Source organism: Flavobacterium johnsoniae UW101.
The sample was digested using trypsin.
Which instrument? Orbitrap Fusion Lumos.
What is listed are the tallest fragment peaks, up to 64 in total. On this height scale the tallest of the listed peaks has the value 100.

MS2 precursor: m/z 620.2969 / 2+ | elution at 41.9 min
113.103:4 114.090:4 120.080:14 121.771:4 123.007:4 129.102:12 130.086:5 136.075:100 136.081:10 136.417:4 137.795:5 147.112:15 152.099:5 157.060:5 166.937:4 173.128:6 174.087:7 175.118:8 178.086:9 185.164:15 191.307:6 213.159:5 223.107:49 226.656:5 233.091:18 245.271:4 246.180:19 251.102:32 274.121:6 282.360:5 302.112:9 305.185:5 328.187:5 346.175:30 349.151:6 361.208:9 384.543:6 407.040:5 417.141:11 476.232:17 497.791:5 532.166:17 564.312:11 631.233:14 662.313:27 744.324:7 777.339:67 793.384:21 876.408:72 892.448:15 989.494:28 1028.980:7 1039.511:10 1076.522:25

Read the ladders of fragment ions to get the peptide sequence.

The neutral mass calculated from the precursor m/z 620.2969 and charge 2+ is 1238.579 Da.

y series, read from the C-terminus, starting from water plus a proton (19.018):
y1 147.112: +128.094 = K
y2 246.180: +99.068 = V
y3 361.208: +115.028 = D
y4 476.232: +115.024 = D
y5 662.313: +186.081 = W
y6 777.339: +115.026 = D
y7 876.408: +99.069 = V
y8 989.494: +113.086 = L/I
y9 1076.522: +87.028 = S
Final y -> MH+: 163.06 = Y

YSIVDWDDVK matches; calculated mass 1238.582 Da. Caveat: nothing in these steps tells L from I.

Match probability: 99%
Assigned peaks: y1-H2O 129.102; y1-NH3 130.086; Imm-Y 136.075; y1 147.112; int. IV-CO 185.164; int. IV 213.159; a2 223.107; b2-H2O 233.091; y2 246.180; b2 251.102; int. DW-CO 274.121; int. DW 302.112; int. IVD 328.187; b3-H2O 346.175; y3 361.208; int. DWD 417.141; y4 476.232; int. DWDD 532.166; y5 662.313; y6 777.339; y7 876.408; y8 989.494; y9 1076.522